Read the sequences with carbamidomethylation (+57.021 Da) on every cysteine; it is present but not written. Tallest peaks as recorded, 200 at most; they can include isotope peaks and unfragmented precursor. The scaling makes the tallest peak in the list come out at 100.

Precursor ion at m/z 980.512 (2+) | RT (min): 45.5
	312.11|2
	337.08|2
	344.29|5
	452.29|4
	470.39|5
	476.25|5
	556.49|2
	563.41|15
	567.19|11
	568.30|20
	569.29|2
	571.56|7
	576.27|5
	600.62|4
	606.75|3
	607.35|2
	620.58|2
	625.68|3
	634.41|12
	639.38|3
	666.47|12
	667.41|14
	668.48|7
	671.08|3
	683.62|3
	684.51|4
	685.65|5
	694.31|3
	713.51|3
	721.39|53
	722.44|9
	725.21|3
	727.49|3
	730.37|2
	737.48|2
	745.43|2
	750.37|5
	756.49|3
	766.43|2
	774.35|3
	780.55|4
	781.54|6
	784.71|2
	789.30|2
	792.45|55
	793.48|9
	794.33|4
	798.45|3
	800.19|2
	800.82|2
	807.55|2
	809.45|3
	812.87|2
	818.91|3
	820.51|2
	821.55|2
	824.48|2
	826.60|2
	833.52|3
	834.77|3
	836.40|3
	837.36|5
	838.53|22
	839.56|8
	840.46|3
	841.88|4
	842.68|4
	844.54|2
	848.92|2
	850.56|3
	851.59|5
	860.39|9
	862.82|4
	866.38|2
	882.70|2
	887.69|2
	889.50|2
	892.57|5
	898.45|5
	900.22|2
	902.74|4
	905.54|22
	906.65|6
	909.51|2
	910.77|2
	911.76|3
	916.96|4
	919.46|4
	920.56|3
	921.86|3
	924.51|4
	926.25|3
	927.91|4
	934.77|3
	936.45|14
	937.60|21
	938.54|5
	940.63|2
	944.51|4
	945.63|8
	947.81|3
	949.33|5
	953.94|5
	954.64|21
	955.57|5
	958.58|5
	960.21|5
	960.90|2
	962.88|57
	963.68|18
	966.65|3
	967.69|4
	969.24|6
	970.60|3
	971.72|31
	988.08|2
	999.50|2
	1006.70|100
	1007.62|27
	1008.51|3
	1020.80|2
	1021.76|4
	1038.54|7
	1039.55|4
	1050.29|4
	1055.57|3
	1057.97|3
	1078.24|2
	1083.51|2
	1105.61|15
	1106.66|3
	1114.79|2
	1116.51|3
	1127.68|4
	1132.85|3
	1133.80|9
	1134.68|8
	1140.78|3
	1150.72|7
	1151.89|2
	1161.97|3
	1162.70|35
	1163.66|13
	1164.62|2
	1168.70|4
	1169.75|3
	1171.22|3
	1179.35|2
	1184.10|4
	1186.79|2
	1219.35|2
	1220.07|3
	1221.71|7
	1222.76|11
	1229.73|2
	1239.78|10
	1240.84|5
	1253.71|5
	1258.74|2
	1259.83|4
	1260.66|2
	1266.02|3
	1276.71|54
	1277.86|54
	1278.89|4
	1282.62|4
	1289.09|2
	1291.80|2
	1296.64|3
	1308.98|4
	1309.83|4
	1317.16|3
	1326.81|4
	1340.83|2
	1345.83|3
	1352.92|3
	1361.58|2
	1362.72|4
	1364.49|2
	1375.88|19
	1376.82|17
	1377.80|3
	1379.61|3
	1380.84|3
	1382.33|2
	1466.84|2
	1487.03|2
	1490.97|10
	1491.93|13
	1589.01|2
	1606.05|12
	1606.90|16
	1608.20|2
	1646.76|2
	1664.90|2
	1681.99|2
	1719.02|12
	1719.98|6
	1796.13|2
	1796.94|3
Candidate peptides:
  QIIDDVNGVTLASASTLDK, probability 99%
Monoisotopic mass: 1959.0161 Da | Protein match: Large ribosomal subunit protein uL18 (rplR, P46899) | Location: 43-61 | Taxon: Bacillus subtilis | Order not shown by the fragments: Q1-I2, T16-K19
Fragment ions:
m/z 452.29: b4-H2O
m/z 470.39: b4
m/z 476.25: y4
m/z 563.41: y5
m/z 567.19: b5-H2O
m/z 568.30: b5-NH3
m/z 569.29: b5-NH3 iso1
m/z 634.41: y6
m/z 666.47: b6-H2O
m/z 667.41: b6-NH3
m/z 668.48: b6-NH3 iso1
m/z 684.51: b6
m/z 721.39: y7
m/z 722.44: y7 iso1
m/z 792.45: y8
m/z 793.48: y8 iso1
m/z 798.45: b7
m/z 838.53: b8-NH3
m/z 839.56: b8-NH3 iso1
m/z 905.54: y9
m/z 906.65: y9 iso1
m/z 936.45: b9-H2O
m/z 937.60: b9-NH3
m/z 938.54: b9-NH3 iso1
m/z 954.64: b9
m/z 955.57: b9 iso1
m/z 971.72: prec-H2O++
m/z 1006.70: y10
m/z 1007.62: y10 iso1
m/z 1038.54: b10-NH3
m/z 1039.55: b10-NH3 iso1
m/z 1055.57: b10
m/z 1105.61: y11
m/z 1106.66: y11 iso1
m/z 1150.72: b11-H2O
m/z 1151.89: b11-H2O iso1
m/z 1162.70: y12
m/z 1163.66: y12 iso1
m/z 1168.70: b11
m/z 1169.75: b11 iso1
m/z 1221.71: b12-H2O
m/z 1222.76: b12-NH3
m/z 1239.78: b12
m/z 1240.84: b12 iso1
m/z 1258.74: y13-H2O
m/z 1276.71: y13
m/z 1277.86: y13 iso1
m/z 1326.81: b13
m/z 1375.88: y14
m/z 1376.82: y14 iso1
m/z 1380.84: b14-NH3
m/z 1466.84: b15-H2O
m/z 1490.97: y15
m/z 1606.05: y16
m/z 1719.02: y17
m/z 1719.98: y17 iso1
m/z 1796.94: b18-NH3

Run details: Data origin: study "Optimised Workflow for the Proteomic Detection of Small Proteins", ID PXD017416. Sample: Bacillus subtilis subsp. subtilis str. 168. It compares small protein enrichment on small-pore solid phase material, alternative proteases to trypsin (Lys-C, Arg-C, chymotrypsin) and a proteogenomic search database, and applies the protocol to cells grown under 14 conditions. Protease for the digest: trypsin. Precursor fragmentation: CID. Low-resolution MS/MS; allow 0.5 m/z on fragment masses.